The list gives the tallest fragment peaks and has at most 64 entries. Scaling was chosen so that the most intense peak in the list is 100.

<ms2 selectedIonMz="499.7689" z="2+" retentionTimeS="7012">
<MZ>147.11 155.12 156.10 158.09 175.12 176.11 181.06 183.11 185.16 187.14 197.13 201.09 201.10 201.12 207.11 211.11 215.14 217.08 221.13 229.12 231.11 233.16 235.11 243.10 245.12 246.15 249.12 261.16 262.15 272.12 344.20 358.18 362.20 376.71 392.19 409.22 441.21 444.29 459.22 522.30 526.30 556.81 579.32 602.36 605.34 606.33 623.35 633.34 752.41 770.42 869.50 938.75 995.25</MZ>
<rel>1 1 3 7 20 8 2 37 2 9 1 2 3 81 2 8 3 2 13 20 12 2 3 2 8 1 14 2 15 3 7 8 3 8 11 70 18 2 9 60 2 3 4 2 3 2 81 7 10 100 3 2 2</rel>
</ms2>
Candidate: EVFTLFSR, 99%
Modified residues: none | Chemical formula: C47H71N11O13 | Explained intensity: 84% | Bonds covered: 6 of 7 | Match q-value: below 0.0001 | Protein: TetR family transcriptional regulator (B9G79_08350, A0A1Z3N7X2) | Location: 197-204
Peaks accounted for: y1-NH3 at 158.09, y1 at 175.12, int. TL-CO at 187.14, int. TL-H2O at 197.13, a2 at 201.12, int. FS-CO at 207.11, b2-H2O at 211.11, int. TL at 215.14, int. FT-CO at 221.13, b2 at 229.12, int. FT-H2O at 231.11, int. LF-CO at 233.16, int. FS at 235.11, y2-NH3 at 245.12, int. FT at 249.12, int. LF at 261.16, y2 at 262.15, int. FTL-H2O at 344.20, b3-H2O at 358.18, int. FTL at 362.20, y6-H2O 2+ at 376.71, y3-NH3 at 392.19, y3 at 409.22, b4-H2O at 459.22, y4 at 522.30, y5-H2O at 605.34, y5 at 623.35, y6-H2O at 752.41, y6 at 770.42

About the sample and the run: Conditions of this sample: organism: Bdellovibrio bacteriovorus; material: cells; extract: whole cell extract; method: Q Exactive, HCD, 120 min gradient. The proteins had been digested by trypsin. These are HCD spectra.